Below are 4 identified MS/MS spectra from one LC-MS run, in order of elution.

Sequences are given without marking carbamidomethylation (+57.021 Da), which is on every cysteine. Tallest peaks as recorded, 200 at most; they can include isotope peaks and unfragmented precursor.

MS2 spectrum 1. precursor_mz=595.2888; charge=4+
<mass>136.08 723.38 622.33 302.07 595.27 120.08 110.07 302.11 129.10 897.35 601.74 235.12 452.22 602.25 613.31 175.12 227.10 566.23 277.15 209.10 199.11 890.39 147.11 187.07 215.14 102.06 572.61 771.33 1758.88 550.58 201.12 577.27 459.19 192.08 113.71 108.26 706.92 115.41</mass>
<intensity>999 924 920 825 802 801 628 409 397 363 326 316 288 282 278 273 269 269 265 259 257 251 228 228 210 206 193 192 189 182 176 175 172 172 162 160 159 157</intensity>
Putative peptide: AHADSHYDPHALPEITGINYR via the M+1 peak
Assignment confidence: 0.99
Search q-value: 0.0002; Observed mass: 2377.126 Da (M+1 peak)
Fragment annotation:
immonium E 102.06
immonium H 110.07
immonium Y 136.08
y1 175.12
int. AD 187.07
int. PE-CO 199.11
b2 209.10
int. IT 215.14
int. PE 227.10
int. PH 235.12
y3 452.22
b10 2+ 566.23
y5 622.33
y6 723.38
b8 897.35
y15 1758.88

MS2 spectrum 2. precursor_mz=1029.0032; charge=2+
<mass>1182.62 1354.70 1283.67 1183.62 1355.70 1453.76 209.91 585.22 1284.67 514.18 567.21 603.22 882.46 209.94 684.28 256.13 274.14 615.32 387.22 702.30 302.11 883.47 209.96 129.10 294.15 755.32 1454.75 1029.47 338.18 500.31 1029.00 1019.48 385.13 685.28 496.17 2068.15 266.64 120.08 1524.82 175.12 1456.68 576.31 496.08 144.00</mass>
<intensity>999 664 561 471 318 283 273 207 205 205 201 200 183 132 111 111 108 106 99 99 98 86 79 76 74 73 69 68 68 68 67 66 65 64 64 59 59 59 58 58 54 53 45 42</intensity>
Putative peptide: EEGDTAVATPYTAAVLEYR via the M+1 peak
Assignment confidence: 0.90
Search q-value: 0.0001; Observed mass: 2055.992 Da (M+1 peak)
Fragment annotation:
y1 175.12
y2 338.18
b5-H2O 514.18
b6-H2O 585.22
b6 603.22
b7-H2O 684.28
b7-H2O isotope 685.28
b7 702.30
b8-H2O 755.32
precursor-H2O 2+ 1019.48
y10 1182.62
y10 isotope 1183.62
y11 1283.67
y11 isotope 1284.67
y12 1354.70
y12 isotope 1355.70
y13 1453.76
y14 1524.82

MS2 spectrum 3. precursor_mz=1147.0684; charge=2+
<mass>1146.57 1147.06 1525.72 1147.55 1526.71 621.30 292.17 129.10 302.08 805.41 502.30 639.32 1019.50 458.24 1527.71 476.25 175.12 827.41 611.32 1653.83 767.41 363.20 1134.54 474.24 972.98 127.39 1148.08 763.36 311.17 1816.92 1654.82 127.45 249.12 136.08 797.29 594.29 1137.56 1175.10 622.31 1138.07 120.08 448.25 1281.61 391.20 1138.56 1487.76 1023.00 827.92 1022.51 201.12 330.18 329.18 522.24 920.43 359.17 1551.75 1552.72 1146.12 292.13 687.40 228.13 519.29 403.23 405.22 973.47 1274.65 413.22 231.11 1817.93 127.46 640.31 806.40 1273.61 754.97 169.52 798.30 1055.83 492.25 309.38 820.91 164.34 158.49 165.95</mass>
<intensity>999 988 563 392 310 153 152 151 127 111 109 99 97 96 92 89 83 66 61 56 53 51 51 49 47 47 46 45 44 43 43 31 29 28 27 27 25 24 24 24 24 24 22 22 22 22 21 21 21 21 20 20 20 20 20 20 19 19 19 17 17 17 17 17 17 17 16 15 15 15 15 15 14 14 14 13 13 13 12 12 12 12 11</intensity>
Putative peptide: FTVGAYKPFFDVDTSDVVER via the M+1 peak
Assignment confidence: 0.99
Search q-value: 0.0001; Observed mass: 2292.122 Da (M+1 peak)
Fragment annotation:
immonium F 120.08
immonium Y 136.08
y1 175.12
int. TV 201.12
int. VGA 228.13
b2-H2O 231.11
b2 249.12
int. GAY 292.13
int. YK 292.17
int. TVGA 329.18
b3-H2O 330.18
int. AYK 363.20
int. VGAY 391.20
y3 403.23
b4 405.22
a5 448.25
b5-H2O 458.24
b5 476.25
y4 502.30
a6 611.32
b6-H2O 621.30
b6 639.32
y13 2+ 763.36
b7 767.41
y7 805.41
y14 2+ 827.41
y8 920.43
y17 2+ 972.98
y17 2+ isotope 973.47
y9 1019.50
y18 2+ 1022.51
y18 2+ isotope 1023.00
y10 1134.54
precursor-H2O 2+ 1137.56
precursor-H2O 2+ isotope 1138.07
precursor 2+ 1146.57
precursor 2+ isotope 1147.06
b11 1273.61
y11 1281.61
y13 1525.72
y13 isotope 1526.71
y13 2nd isotope 1527.71
y14 1653.83

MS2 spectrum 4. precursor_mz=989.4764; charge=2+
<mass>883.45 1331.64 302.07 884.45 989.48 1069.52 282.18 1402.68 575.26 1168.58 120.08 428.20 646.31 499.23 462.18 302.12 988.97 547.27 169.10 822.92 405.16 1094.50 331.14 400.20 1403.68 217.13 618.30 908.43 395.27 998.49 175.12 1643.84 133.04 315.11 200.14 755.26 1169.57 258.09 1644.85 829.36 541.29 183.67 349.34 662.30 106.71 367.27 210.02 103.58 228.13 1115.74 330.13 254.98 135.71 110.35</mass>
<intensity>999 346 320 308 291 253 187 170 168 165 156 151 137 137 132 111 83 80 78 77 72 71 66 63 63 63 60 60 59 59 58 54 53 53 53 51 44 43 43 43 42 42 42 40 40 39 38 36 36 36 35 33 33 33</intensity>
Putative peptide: FPCGLAYVADPGYMLFR via the M+1 peak
Assignment confidence: 0.99
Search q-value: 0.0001; Observed mass: 1976.938 Da (M+1 peak)
Fragment annotation:
immonium F 120.08
immonium C(cam) 133.04
y1 175.12
a2 217.13
int. PC 258.09
int. PCG 315.11
int. CGL 331.14
b3 405.16
int. PCGL 428.20
b4 462.18
a5 547.27
b5 575.26
a6 618.30
b6 646.31
int. PCGLAY 662.30
y7 883.45
y7 isotope 884.45
b8 908.43
precursor 2+ 988.97
precursor 2+ isotope 989.48
y8 998.49
y9 1069.52
b10 1094.50
y10 1168.58
y10 isotope 1169.57
y11 1331.64
y12 1402.68
y12 isotope 1403.68

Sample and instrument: The specimen is from Arabidopsis thaliana. Atlas of the proteome and phosphoproteome of 30 tissues of Arabidopsis thaliana Col-0, with protein complex profiling by size-exclusion chromatography in leaf, flower and root, and a seed protein chase experiment with cycloheximide or MG132 over 8 to 24 h. Each sample was deeply fractionated offline, so runs are fractions of samples. Digestion was done with trypsin. Spectra were acquired by HCD fragmentation; the instrument was Q Exactive HF.